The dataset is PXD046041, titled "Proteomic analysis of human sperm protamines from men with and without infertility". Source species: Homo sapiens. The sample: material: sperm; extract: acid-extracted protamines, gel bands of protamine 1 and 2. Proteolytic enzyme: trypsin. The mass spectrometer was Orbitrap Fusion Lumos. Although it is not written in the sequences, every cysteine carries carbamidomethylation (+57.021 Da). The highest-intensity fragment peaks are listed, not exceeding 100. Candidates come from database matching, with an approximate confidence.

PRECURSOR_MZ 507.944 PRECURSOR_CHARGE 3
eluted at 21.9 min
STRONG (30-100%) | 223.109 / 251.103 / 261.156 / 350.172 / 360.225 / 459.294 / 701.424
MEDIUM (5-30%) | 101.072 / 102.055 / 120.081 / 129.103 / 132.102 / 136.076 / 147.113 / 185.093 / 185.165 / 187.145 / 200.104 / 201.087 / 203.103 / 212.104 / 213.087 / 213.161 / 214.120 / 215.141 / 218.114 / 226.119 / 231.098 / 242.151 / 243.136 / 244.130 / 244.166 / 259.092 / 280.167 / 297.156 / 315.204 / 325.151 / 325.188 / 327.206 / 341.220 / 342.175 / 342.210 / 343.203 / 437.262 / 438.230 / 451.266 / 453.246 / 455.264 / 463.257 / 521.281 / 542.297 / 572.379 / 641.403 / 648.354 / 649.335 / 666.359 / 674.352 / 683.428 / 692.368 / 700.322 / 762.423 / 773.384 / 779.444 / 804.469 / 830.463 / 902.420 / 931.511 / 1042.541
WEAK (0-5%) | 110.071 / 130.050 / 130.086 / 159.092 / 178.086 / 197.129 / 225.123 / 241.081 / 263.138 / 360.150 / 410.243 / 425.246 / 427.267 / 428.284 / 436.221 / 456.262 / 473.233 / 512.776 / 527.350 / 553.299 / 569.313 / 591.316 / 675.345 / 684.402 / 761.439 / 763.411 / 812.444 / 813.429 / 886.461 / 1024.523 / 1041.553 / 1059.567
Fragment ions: 147.113: y1, 261.156: y2, 360.225: y3, 459.294: y4, 572.379: y5, 701.424: y6, 830.463: y7, 931.511: y8, 1059.567: y9, 251.103: b2, 350.172: b3, 463.257: b4, 591.316: b5, 692.368: b6, 129.103: y1-H2O, 130.086: y1-NH3, 244.130: y2-NH3, 343.203: y3-NH3, 684.402: y6-NH3, 342.210: y6-H2O^2+, 1041.553: y9-H2O, 1042.541: y9-NH3, 521.281: y9-H2O^2+, 674.352: b6-H2O, 223.109: a2, 185.165: int. VL-CO, 203.103: int. TE-CO, 213.087: int. TE-H2O, 213.161: int. VL, 214.120: int. VN, 215.141: int. EL-CO, 225.123: int. EL-H2O, 231.098: int. TE, 241.081: int. EE-H2O, 242.151: int. LQ, 243.136: int. EL, 259.092: int. EE, 263.138: int. YV, 341.220: int. VLQ, 101.072: immonium Q, 102.055: immonium E, 136.076: immonium Y
Suggested sequence: SYVLQTEELVVNK (confident)
Modified residues: none
Calculated mass: 1520.8086 Da
Share of listed intensity explained: 62%
Bonds covered: 11 of 12
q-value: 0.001
From protein: Semenogelin-2 (SEMG2, Q02383)
Species: Homo sapiens
Measured neutral mass: 1520.810 Da